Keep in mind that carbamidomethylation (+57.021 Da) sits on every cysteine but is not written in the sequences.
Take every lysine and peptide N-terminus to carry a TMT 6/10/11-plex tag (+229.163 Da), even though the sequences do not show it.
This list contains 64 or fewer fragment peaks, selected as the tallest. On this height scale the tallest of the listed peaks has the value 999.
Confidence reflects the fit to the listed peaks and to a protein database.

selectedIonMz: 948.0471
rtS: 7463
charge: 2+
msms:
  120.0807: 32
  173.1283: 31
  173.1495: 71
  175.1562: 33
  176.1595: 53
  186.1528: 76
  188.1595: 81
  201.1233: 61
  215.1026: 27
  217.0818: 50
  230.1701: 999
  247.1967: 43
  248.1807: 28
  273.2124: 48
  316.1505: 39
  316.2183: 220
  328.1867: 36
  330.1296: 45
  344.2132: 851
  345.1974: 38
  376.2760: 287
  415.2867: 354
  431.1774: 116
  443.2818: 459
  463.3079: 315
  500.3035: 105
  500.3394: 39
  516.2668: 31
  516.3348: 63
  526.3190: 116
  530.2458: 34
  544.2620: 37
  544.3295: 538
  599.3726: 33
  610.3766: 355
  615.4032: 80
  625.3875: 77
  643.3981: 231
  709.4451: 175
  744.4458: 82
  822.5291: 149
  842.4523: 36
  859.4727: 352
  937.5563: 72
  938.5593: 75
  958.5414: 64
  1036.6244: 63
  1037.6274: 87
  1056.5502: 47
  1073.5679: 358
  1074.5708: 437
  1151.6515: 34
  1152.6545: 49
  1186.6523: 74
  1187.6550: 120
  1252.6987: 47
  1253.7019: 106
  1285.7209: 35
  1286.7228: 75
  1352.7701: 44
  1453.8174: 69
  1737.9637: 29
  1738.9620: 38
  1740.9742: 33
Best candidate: NVTVTDVDIVFSK
Posterior probability: 0.99
Not ruled out: none close
Modifications: only the fixed ones; Elemental formula: C80[13C]8H145N17[15N]2O26; Theoretical neutral mass: 1894.0817 Da; Mass error: -1.1 ppm; Matched intensity: 84%; Backbone bonds with an ion: 12 of 12; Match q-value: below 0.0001; Neutral mass: 1894.080 Da; Residues the ladder does not order: none
Peak annotations: y1 376.2760; y2 463.3079; y3 610.3766; y4 709.4451; y5 822.5291; y6 937.5563; y7 1036.6244; y8 1151.6515; y9 1252.6987; b1 344.2132; b2 443.2818; b3 544.3295; b4 643.3981; b5 744.4458; b6 859.4727; b7 958.5414; b8 1073.5679; b9 1186.6523; b10 1285.7209; b3-H2O 526.3190; b4-H2O 625.3875; b6-NH3 842.4523; b8-NH3 1056.5502; a1 316.2183; a2 415.2867; a3 516.3348; a4 615.4032; internal VT-CO 173.1283; internal VT 201.1233; internal DV 215.1026; internal TD 217.0818; internal VTD 316.1505; internal VDI 328.1867; internal DVD 330.1296; internal TDVD 431.1774; immonium F 120.0807; tag ion 230.1701; y6 13C 938.5593; b8 13C 1074.5708

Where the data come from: Source species: Mus musculus. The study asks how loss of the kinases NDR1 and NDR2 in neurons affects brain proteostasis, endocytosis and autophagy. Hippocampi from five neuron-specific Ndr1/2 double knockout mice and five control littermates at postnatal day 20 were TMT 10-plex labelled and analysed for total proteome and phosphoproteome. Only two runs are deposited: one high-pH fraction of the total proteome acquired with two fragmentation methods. Conditions of this sample: strain: C57BL/6J background; material: hippocampus; time: postnatal day 20; extract: total proteome (phospho-enrichment flow-through), high-pH reversed-phase fraction; tmt mix: 5 control and 5 Ndr1/2 double knockout hippocampi; fraction: high-pH fraction 4. Digestion of the proteins employed trypsin. Spectra were acquired by HCD fragmentation; the instrument was Orbitrap Eclipse.